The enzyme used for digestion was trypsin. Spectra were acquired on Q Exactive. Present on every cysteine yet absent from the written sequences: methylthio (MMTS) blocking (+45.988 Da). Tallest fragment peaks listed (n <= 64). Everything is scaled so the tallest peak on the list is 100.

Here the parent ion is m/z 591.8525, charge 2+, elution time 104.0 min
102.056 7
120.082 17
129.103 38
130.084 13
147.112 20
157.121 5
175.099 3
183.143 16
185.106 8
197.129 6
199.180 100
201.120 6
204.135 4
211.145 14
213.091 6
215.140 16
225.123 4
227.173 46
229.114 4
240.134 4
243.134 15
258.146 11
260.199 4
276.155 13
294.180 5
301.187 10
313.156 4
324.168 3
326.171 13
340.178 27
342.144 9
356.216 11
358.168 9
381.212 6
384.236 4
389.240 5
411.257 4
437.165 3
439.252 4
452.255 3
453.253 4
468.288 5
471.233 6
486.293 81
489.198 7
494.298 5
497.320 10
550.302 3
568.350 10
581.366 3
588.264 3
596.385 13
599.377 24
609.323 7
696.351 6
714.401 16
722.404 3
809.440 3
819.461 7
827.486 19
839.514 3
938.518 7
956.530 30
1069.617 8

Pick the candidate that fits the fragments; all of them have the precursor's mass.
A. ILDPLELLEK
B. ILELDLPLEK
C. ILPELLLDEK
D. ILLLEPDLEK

Answer: B
Matched b and y ions per candidate: 7 for A, 11 for B, 5 for C and 6 for D.

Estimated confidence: high
Peak identities: 102.06: Imm-E | 129.10: y1-H2O | 130.08: y1-NH3 | 147.11: y1 | 199.18: a2 | 211.15: LP internal | 215.14: LE-CO internal | 225.12: LE-H2O internal | 227.17: b2 | 243.13: LE internal | 258.15: y2-H2O | 276.16: y2 | 326.17: DLP internal | 356.22: b3 | 389.24: y3 | 439.25: LDLP internal | 486.29: y4 | 581.37: y5-H2O | 599.38: y5 | 714.40: y6 | 827.49: y7 | 938.52: y8-H2O | 956.53: y8 | 1069.62: y9